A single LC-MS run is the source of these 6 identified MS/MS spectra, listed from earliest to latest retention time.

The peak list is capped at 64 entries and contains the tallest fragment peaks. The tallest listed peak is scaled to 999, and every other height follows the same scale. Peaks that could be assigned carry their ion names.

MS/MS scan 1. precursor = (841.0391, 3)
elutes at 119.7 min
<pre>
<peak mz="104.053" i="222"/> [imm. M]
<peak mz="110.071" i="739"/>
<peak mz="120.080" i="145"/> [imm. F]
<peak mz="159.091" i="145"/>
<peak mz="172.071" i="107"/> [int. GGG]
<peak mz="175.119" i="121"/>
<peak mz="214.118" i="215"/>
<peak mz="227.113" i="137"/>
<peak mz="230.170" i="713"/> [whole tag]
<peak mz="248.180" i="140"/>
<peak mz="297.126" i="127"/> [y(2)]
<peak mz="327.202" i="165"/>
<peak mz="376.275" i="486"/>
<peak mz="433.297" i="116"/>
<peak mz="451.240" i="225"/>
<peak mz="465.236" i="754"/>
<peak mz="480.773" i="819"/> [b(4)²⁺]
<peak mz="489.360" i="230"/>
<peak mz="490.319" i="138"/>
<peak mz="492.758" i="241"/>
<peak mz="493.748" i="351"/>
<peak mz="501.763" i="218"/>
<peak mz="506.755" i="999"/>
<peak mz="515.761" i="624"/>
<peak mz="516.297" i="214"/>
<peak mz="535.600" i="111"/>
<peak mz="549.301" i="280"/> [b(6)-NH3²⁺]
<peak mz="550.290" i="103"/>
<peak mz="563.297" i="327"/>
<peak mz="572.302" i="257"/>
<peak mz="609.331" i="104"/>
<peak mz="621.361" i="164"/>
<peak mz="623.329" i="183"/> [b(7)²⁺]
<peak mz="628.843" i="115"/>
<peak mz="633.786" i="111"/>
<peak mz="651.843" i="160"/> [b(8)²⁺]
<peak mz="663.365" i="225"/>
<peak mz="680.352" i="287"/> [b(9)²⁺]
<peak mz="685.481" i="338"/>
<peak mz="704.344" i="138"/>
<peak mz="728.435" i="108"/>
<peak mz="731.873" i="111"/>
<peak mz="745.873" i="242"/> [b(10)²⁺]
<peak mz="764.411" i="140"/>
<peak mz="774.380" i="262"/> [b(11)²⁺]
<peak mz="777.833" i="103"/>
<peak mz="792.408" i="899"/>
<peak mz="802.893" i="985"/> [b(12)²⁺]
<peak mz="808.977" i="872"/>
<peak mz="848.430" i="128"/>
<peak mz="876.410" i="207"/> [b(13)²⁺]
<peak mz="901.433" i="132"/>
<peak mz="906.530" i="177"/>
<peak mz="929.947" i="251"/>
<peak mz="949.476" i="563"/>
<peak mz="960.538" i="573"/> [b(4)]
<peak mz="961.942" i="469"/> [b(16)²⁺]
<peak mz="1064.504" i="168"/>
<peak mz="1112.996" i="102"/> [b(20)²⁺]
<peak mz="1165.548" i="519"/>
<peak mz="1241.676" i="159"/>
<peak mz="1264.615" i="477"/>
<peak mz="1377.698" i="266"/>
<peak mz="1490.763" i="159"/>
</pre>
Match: (tmt)-EEK(tmt)DPGMGGMGGM(ox)GGGMGGGMF
Probability correct: 90%

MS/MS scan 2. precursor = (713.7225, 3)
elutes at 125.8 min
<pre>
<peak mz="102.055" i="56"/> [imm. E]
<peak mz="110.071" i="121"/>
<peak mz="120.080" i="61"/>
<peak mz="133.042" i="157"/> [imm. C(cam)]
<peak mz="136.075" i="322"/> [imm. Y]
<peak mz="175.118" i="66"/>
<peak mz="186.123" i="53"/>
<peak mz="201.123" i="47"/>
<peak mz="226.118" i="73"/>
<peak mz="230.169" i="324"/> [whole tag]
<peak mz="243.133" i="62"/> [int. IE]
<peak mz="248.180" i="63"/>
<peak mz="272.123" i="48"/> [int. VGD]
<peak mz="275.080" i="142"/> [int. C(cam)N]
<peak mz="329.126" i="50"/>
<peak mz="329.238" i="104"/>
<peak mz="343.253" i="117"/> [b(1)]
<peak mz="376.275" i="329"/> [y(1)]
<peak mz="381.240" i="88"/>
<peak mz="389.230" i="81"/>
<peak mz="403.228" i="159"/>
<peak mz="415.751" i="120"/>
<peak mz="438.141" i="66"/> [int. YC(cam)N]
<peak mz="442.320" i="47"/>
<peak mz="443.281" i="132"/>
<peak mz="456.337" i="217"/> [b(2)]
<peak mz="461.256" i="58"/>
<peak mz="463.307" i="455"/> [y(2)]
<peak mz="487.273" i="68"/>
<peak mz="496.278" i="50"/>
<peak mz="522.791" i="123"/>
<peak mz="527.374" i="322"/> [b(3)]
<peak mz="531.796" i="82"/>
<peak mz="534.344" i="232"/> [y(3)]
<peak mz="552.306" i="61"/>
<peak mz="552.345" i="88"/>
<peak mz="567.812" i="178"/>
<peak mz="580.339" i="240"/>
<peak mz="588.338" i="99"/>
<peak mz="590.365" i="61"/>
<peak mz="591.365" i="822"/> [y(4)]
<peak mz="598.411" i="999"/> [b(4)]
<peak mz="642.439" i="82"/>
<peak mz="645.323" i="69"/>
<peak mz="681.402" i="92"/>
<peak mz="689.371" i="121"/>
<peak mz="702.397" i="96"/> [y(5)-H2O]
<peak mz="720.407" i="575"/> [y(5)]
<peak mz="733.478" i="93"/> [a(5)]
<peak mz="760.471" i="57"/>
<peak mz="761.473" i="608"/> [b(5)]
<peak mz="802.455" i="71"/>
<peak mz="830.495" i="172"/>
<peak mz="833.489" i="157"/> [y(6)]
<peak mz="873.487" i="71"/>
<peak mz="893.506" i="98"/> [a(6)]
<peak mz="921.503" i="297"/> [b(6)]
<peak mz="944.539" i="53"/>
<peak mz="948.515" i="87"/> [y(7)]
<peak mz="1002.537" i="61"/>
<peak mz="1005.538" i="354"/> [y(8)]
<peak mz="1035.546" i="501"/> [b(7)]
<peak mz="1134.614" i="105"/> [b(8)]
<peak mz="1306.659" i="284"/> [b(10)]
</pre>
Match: (tmt)-LIAAYC(cam)NVGDIEGASK(tmt)
Probability correct: 99%

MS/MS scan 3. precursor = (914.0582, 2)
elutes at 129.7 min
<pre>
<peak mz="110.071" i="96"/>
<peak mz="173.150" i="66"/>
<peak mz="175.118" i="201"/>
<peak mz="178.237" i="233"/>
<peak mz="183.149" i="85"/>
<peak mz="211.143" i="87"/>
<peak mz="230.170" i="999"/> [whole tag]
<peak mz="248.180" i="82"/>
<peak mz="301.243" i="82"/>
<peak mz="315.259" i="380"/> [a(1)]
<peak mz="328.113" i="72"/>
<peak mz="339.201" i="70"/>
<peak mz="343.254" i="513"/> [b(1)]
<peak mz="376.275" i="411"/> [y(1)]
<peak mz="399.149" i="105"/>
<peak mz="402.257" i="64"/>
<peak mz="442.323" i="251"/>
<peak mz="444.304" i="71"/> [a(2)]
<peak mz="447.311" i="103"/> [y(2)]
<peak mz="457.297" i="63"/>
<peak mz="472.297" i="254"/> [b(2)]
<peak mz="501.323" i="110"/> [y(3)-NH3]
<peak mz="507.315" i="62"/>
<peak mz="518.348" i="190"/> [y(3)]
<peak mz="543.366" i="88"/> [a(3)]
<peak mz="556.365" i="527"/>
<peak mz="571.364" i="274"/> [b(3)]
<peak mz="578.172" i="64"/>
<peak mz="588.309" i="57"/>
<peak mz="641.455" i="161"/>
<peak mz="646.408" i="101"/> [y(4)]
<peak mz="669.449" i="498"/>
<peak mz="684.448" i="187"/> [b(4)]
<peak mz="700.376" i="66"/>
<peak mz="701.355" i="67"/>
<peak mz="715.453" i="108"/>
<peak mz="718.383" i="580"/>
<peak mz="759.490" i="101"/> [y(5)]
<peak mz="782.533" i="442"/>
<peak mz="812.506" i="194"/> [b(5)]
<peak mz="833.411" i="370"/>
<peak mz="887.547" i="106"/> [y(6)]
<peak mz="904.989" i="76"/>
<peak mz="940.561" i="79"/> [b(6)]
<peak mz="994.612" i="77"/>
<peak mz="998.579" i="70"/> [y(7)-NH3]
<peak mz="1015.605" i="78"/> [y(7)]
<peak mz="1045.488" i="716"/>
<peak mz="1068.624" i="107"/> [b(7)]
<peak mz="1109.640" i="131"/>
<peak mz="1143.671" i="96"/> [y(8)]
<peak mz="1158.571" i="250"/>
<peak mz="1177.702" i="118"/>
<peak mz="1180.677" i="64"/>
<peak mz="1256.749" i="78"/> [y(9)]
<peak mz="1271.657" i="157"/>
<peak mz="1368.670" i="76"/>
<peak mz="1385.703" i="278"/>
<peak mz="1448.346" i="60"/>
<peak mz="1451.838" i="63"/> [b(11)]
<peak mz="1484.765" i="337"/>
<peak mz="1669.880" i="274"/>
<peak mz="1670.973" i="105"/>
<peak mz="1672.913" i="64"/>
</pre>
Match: (tmt)-LEVLQQQLQAAK(tmt)
Probability correct: 99%
Likely also present: (tmt)-IVNLLPDDAVNSATR, charge 2, m/z 914.01; its peaks: y(1) 175.12, b(2) 442.32, b(3) 556.37, b(4) 669.45, y(7) 718.38, b(5) 782.53, y(8) 833.41, b(7) 994.61, y(10) 1045.49, b(8) 1109.64, y(11) 1158.57, b(9) 1180.68, y(12) 1271.66, y(13) 1385.70, y(14) 1484.77

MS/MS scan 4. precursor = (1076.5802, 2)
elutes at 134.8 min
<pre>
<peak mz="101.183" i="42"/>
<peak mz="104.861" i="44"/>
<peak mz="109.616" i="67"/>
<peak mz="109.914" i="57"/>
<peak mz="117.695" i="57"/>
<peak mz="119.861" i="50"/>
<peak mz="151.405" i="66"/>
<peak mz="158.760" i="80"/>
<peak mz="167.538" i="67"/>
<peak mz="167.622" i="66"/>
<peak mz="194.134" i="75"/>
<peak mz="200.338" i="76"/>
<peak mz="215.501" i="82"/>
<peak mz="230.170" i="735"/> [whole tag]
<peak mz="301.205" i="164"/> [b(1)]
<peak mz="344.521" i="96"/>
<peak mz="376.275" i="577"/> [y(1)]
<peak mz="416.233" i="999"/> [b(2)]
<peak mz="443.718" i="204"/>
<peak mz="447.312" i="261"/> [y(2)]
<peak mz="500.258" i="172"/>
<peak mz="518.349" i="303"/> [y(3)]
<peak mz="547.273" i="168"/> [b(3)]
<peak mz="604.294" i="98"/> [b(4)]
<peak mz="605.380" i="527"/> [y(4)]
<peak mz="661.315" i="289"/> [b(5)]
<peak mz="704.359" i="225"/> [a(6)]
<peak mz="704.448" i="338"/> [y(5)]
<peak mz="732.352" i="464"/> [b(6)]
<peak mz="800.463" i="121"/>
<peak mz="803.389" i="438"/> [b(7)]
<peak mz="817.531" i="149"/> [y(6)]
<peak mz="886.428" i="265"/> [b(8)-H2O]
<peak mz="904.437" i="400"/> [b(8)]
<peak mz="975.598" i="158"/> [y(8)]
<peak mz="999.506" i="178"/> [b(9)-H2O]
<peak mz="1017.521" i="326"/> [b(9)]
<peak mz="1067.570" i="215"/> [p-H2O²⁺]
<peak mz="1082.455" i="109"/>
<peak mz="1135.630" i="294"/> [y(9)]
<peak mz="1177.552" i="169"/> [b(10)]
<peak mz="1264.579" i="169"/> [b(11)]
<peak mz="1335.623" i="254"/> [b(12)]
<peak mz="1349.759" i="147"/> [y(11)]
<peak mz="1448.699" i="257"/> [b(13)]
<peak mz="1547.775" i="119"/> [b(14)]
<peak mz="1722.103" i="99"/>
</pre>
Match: (tmt)-ADMGGAATIC(cam)SAIVSAAK(tmt)
Probability correct: 99%

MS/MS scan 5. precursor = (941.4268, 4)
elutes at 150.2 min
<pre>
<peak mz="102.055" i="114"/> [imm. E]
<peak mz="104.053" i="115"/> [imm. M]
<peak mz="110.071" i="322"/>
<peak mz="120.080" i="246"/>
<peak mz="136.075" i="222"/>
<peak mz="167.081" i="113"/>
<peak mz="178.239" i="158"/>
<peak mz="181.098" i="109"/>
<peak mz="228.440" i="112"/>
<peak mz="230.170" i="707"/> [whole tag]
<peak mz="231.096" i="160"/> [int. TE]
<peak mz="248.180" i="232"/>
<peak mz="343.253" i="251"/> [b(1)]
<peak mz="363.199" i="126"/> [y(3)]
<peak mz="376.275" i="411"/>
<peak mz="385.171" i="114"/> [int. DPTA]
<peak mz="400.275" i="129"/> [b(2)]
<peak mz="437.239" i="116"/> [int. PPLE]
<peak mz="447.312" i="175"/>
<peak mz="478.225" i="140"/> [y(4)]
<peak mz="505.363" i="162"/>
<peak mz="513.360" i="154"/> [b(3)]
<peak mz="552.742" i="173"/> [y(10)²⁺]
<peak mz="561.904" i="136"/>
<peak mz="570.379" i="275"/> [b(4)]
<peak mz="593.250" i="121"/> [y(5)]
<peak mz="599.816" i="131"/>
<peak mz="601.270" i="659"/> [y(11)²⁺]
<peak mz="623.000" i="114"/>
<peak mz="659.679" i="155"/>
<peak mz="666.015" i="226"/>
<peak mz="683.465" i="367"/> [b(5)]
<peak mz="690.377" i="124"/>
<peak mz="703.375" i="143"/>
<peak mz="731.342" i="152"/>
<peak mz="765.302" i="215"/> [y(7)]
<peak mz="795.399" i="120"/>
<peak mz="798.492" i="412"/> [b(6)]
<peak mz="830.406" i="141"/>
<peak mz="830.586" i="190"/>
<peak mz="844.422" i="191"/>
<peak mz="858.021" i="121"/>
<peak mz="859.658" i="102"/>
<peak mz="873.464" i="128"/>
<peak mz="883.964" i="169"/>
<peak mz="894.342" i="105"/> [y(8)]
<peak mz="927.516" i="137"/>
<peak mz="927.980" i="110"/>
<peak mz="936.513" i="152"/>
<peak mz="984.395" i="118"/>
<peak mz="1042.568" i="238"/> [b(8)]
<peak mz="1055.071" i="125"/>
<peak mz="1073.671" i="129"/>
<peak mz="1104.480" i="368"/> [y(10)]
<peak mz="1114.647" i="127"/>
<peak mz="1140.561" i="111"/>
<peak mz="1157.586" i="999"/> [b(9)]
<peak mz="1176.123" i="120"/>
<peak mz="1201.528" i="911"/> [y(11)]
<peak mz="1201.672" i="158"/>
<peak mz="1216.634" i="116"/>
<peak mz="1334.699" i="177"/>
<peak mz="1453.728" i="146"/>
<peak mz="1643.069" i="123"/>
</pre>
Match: (tmt)-LGLGIDEDDPTADDSSAAVTEEMPPLEGDDDTSR
Probability correct: 90%

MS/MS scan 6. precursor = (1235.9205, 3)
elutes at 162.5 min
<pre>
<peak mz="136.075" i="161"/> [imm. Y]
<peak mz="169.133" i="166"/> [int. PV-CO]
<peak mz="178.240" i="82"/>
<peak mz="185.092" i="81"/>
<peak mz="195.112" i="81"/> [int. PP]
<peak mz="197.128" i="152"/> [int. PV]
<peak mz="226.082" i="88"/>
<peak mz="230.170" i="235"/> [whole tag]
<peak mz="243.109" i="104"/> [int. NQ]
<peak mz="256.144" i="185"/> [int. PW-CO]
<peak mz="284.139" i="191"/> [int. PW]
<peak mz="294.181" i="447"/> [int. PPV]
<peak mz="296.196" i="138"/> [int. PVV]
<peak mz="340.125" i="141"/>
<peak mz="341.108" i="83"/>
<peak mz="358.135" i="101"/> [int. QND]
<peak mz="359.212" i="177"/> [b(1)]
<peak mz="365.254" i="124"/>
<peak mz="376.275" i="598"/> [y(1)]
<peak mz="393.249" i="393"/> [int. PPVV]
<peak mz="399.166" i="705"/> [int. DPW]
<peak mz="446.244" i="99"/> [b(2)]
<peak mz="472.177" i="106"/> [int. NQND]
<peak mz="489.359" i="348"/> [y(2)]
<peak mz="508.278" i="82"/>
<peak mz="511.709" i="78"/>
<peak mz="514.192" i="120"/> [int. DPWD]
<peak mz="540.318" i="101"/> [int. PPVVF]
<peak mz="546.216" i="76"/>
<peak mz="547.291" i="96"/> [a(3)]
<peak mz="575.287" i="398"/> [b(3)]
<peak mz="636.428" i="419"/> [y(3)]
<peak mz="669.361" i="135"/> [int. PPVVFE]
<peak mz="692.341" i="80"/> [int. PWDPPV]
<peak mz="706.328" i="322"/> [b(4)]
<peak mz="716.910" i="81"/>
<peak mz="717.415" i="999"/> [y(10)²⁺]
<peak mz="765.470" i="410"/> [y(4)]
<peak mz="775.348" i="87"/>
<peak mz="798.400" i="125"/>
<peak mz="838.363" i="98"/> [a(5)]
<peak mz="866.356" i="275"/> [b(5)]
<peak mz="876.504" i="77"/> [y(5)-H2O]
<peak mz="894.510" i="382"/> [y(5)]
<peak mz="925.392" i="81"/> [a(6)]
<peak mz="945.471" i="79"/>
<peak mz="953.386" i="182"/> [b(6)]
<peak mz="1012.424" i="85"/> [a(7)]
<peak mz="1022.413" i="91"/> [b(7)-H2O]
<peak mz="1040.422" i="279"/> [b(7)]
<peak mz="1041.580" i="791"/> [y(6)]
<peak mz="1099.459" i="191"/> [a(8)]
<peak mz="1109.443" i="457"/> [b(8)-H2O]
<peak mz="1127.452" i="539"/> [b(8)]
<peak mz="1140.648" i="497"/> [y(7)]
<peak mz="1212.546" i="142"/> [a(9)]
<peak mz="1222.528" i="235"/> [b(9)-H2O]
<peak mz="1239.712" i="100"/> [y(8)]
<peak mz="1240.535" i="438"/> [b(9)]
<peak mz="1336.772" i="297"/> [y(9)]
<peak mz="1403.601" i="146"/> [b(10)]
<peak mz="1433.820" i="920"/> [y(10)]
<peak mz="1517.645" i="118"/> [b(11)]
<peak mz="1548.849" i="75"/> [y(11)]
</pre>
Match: (tmt)-ESEMC(cam)SSSIYNQNDPWDPPVVFEEFLK(tmt)
Probability correct: 99%

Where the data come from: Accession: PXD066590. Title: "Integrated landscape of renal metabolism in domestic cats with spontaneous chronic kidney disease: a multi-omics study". The sample analysed here came from Felis catus. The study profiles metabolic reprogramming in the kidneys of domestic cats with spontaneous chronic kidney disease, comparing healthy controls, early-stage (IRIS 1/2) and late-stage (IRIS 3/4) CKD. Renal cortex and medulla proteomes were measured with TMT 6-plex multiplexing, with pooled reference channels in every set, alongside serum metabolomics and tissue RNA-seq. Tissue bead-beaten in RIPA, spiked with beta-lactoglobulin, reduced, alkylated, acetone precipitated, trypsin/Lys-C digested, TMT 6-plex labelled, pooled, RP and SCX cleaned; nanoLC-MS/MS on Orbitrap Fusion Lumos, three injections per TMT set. Recorded for this sample: material: kidney cortex. enzyme=trypsin. MS used: Orbitrap Fusion Lumos.